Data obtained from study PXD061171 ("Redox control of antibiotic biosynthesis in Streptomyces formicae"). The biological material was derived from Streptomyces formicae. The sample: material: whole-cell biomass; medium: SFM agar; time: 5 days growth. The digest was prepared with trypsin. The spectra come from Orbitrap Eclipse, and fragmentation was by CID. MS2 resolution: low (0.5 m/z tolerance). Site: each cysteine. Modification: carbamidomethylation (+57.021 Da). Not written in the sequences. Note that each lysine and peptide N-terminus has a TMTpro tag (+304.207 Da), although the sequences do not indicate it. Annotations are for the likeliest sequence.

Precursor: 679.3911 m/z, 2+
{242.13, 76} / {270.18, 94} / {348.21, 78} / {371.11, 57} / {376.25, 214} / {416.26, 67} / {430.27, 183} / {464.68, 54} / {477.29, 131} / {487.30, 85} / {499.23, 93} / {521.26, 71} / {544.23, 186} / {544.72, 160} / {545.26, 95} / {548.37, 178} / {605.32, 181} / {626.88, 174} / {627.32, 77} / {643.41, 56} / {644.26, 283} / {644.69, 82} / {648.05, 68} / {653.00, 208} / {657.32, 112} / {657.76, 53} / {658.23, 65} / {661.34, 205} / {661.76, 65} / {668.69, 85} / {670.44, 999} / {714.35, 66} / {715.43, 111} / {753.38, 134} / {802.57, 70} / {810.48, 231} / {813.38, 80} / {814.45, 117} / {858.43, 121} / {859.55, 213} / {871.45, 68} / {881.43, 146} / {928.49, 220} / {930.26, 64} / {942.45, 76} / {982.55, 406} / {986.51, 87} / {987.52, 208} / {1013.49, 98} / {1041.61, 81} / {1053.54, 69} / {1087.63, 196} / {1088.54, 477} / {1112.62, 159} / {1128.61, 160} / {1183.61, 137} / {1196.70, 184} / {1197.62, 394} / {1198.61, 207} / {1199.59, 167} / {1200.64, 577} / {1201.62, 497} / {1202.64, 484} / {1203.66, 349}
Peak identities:
348.21 a(1)
376.25 b(1)
430.27 y(4)
477.29 b(2)
548.37 b(3)
605.32 b(4)
670.44 precursor-18(2+)
753.38 y(7)
810.48 y(8)
881.43 y(9)
928.49 b(7)
982.55 y(10)
1041.61 b(8)
1112.62 b(9)
1183.61 b(10)
Best candidate: ATAGPPELAAR, probability 99%
Modifications: only the fixed ones
Theoretical neutral mass: 1356.7686 Da
Error: -0.7 ppm
Matched intensity: 31%
Backbone bonds with an ion: 8 of 10
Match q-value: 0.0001
Protein: Phytoene dehydrogenase-related proteins (KY5_6765, A0A291QK05)
Protein positions: 393-403
Order taken from the database: P5-E7